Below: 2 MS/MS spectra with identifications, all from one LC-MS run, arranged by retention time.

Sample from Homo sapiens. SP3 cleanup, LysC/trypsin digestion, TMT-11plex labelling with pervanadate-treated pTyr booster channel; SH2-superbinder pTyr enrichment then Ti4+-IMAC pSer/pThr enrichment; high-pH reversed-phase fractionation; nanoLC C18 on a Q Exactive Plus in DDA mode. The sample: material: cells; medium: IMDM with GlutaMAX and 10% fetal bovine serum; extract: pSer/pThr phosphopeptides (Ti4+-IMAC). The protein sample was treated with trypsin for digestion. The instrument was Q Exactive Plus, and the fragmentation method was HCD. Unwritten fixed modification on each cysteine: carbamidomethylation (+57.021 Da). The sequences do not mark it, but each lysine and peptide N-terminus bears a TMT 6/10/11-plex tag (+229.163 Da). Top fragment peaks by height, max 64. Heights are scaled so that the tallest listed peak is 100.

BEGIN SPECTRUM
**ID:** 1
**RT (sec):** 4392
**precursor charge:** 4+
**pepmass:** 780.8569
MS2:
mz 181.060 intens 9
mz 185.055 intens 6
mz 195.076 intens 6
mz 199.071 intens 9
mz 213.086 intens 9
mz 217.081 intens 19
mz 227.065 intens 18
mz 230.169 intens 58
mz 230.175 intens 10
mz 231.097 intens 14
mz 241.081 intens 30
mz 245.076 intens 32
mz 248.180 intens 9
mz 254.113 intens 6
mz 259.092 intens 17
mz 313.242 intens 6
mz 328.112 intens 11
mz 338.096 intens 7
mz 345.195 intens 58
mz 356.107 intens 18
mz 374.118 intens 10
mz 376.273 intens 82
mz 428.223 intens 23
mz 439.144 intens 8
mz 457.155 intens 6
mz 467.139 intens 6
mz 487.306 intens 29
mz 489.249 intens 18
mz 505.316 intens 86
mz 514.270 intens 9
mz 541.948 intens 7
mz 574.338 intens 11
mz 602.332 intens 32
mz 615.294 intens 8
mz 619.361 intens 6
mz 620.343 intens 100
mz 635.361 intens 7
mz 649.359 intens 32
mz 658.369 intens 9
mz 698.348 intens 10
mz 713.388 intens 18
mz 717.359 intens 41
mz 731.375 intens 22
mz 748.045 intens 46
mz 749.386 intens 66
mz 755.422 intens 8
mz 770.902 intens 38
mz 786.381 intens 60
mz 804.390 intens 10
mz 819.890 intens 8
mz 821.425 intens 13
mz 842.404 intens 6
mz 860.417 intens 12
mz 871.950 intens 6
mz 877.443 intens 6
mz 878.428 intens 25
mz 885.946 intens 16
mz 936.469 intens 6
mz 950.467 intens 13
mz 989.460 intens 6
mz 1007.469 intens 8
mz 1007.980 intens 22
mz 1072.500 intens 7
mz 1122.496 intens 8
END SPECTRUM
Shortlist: {"N[Deamidated]GSLDSPGKQDT[Phospho]EEDEEEDEK at M+1": "90%"}
Assignments: 217.08 -> internal ED-CO; 227.07 -> internal ED-H2O; 230.17 -> cleaved tag; 231.10 -> internal EE-CO; 241.08 -> internal EE-H2O; 245.08 -> internal ED; 259.09 -> internal EE; 345.20 -> b1+; 356.11 -> internal EED-H2O; 374.12 -> internal EED; 376.27 -> y1+; 487.31 -> y2-H2O+; 489.25 -> b3+; 505.32 -> y2+; 574.34 -> a4+; 602.33 -> b4+; 620.34 -> y3+; 649.36 -> b9-H2O++; 658.37 -> b9++; 713.39 -> b10-H2O++; 717.36 -> b5+; 731.38 -> y4-H2O+; 749.39 -> y4+; 755.42 -> internal PGKQD; 770.90 -> b11-H2O++; 786.38 -> b6-H2O+; 804.39 -> b6+; 821.43 -> b12-H3PO4++; 860.42 -> y5-H2O+; 878.43 -> y5+; 885.95 -> b13-H3PO4++; 950.47 -> b14-H3PO4++; 989.46 -> y6-H2O+; 1007.47 -> y6+; 1007.98 -> b15-H3PO4++; 1072.50 -> b16-H3PO4++; 1122.50 -> y7+

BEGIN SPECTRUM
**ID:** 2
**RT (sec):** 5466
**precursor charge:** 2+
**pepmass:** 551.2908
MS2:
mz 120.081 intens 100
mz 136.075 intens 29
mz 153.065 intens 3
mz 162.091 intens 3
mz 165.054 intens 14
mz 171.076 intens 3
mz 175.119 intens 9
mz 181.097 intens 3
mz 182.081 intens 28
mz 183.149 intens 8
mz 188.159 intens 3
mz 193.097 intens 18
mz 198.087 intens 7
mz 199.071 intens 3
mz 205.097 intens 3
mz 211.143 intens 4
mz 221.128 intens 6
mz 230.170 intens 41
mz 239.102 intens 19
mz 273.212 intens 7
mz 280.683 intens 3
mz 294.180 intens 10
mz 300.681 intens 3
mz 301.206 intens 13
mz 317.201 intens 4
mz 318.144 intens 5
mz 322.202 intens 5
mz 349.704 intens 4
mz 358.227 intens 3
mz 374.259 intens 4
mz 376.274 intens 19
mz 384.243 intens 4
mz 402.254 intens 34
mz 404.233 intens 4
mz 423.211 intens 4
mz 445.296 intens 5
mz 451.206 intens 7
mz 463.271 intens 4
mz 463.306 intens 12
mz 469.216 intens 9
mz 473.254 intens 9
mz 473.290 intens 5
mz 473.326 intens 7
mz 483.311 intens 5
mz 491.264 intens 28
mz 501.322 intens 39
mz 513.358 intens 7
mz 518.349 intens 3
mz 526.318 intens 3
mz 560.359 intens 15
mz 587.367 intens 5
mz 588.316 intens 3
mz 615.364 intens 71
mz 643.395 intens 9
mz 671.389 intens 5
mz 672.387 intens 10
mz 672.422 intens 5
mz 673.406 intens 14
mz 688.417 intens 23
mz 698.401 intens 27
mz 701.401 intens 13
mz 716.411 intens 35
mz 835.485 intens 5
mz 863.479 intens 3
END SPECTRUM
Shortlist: {"ATVNTFGY": "99%"}
Assignments: 120.08 -> immonium F; 136.08 -> immonium Y; 182.08 -> y1+; 205.10 -> internal FG; 230.17 -> cleaved tag; 239.10 -> y2+; 273.21 -> a1+; 301.21 -> b1+; 374.26 -> a2+; 384.24 -> b2-H2O+; 402.25 -> b2+; 473.33 -> a3+; 483.31 -> b3-H2O+; 501.32 -> b3+; 587.37 -> a4+; 615.36 -> b4+; 688.42 -> a5+; 698.40 -> b5-H2O+; 716.41 -> b5+; 835.49 -> a6+; 863.48 -> b6+